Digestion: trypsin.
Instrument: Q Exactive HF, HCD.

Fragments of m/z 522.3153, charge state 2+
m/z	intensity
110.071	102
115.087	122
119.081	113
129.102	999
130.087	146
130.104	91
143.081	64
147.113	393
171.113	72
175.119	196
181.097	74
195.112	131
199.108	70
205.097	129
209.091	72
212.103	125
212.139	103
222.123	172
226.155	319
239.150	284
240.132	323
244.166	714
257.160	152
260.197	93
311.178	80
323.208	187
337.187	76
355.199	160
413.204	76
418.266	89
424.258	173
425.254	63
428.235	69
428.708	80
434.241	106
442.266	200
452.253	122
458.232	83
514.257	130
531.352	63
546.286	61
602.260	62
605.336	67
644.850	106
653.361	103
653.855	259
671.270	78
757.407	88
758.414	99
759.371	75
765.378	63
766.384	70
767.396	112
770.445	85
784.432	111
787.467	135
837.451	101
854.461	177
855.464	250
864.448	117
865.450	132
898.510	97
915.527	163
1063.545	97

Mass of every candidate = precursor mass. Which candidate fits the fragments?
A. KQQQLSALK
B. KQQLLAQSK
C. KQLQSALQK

Best fit: A

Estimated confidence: 99%
Explained peaks: 129.102 (y1-H2O), 147.113 (y1), 240.132 (b2-NH3), 239.150 (b2-H2O), 915.527 (y8), 257.160 (b2), 130.087 (y1-NH3), 787.467 (y7), 784.432 (b7), 260.197 (y2), 130.104 (y1-H2O 13C), 418.266 (y4), 770.445 (y7-NH3), 531.352 (y5)